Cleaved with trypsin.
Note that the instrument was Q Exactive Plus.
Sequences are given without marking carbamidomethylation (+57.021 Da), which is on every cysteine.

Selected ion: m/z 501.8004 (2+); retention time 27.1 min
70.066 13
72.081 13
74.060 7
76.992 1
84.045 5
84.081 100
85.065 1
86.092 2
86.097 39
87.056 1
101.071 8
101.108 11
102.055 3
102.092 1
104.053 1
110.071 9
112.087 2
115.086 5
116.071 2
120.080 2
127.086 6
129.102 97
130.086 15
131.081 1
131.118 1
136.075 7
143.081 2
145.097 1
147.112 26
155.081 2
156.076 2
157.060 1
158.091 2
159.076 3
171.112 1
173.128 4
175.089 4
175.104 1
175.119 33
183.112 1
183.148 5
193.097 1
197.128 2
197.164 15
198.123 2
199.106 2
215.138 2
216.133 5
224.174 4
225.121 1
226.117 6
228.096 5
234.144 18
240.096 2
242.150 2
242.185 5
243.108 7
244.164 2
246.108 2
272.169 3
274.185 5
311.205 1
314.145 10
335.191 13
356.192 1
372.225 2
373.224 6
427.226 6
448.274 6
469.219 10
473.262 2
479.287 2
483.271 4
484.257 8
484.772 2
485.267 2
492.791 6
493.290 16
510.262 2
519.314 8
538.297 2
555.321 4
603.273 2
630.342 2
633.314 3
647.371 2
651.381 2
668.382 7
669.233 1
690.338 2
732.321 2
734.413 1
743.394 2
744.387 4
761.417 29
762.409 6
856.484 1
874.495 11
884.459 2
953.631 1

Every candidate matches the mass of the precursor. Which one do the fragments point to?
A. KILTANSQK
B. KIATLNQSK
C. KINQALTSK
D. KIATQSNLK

Candidate C. Ion types: b and y; matched: 5 for A, 6 for B, 11 for C and 6 for D.

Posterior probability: 99%
Fragment annotation:
74.060  immonium T
84.045  immonium Q-NH3
84.081  immonium K-NH3
86.097  immonium L/I
87.056  immonium N
101.071  immonium Q
101.108  a1
129.102  y1-H2O
130.086  y1-NH3
147.112  y1
216.133  y2-H2O
224.174  b2-H2O
234.144  y2
242.185  b2
314.145  internal NQA
335.191  y3
356.192  internal INQ
427.226  internal INQA
448.274  y4
492.791  parent-H2O 2+
493.290  parent-NH3 2+
519.314  y5
538.297  b5-NH3
555.321  b5
630.342  y6-NH3
647.371  y6
651.381  b6-NH3
743.394  y7-H2O
744.387  y7-NH3
761.417  y7
856.484  b8
874.495  y8